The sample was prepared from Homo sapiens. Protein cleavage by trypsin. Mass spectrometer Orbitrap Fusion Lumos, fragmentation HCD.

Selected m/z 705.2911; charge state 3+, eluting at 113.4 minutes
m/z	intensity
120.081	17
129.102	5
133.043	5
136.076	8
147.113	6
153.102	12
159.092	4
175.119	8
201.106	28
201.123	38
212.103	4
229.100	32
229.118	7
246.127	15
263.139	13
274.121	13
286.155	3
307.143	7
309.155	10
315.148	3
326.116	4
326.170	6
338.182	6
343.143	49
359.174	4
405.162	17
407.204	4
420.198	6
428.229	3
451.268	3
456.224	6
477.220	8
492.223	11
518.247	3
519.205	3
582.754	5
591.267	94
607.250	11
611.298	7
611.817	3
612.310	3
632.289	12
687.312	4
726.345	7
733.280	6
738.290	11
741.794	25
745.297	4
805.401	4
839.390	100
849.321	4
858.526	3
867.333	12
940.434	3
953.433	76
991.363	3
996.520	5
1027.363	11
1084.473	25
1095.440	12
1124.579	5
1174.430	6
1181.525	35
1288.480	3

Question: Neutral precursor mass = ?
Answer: 2112.851 Da [(m/z − 1.00728) × 3].

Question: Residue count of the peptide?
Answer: Number of residues: 17.

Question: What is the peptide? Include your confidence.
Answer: C[+57.0215]LMLNPPNFC[+57.0215]EMDGQC[+57.0215]K
Confidence: near certain, 99%

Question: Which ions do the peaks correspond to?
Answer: 741.794 -> y_12++; 120.081 -> imm. F; 405.162 -> b_3; 246.127 -> a_2; 274.121 -> b_2; 632.289 -> b_5; 867.333 -> y_7; 492.223 -> y_4; 738.290 -> y_6; 1027.363 -> y_8; 607.250 -> y_5; 309.155 -> int NPP; 307.143 -> y_2; 147.113 -> y_1; 456.224 -> int MLNP; 733.280 -> y_12-NH3++; 1174.430 -> y_9; 129.102 -> y_1-H2O; 133.043 -> a_1; 745.297 -> int PPNFC[+57.0215]E; 359.174 -> int MLN; 849.321 -> y_7-H2O; 940.434 -> b_8; 519.205 -> int PNFC[+57.0215]; 518.247 -> b_4; 1288.480 -> y_10

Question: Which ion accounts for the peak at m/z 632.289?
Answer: The ion observed at m/z 632.289 is b_5. It represents the first 5 residues (CLMLN), charge 1+.

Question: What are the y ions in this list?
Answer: y1, y2, y4, y5, y6, y7, y8, y9, y10 and y12.

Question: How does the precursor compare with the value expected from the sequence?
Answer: Error in ppm: -2.1 (calculated m/z 705.2926).

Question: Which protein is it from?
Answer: Antileukoproteinase (SLPI, P03973), residues 96 to 112.